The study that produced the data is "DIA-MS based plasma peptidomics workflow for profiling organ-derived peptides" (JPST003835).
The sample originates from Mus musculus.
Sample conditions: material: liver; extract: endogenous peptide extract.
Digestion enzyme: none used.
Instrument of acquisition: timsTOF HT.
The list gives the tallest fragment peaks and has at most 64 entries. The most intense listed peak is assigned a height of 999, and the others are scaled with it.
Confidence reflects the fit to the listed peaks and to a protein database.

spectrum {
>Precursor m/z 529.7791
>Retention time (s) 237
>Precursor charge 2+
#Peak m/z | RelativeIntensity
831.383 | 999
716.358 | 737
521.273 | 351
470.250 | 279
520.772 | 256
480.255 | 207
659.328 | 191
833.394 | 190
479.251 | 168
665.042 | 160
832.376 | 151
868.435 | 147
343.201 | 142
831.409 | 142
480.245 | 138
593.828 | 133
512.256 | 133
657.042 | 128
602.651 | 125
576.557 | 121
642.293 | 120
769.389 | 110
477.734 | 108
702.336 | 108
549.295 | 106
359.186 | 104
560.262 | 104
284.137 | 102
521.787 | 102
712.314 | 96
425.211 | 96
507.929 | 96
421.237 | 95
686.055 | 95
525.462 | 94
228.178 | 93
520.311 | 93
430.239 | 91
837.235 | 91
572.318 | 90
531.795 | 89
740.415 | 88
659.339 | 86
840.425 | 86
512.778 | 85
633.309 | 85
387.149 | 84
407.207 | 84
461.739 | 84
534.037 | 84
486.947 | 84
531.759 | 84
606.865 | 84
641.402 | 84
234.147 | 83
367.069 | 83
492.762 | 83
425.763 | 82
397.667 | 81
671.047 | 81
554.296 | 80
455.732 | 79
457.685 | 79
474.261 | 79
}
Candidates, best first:
#1 VKDGPGGKEAT 0.99
PTMs: none
Elemental formula: C44H75N13O17
Theoretical neutral mass: 1057.5404 Da
Mass error: +3.1 ppm
Matched intensity: 35%
Cleavages seen: 6 of 10
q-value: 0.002
From protein: Sterol carrier protein 2 (Scp2, P32020)
Residues: 463-473
Organism: Mus musculus
Precursor neutral mass: 1057.544 Da
Order not fixed by the main ion series: P5-G6, G7-A10
Annotation:
ion	m/z
b3	343.201
b10-NH3 2+	461.739
b10 2+	470.250
y10 2+	480.245
precursor-H2O 2+	520.772
precursor-NH3 2+	521.273
b6	554.296
y7	659.339
y8	716.358
y9	831.383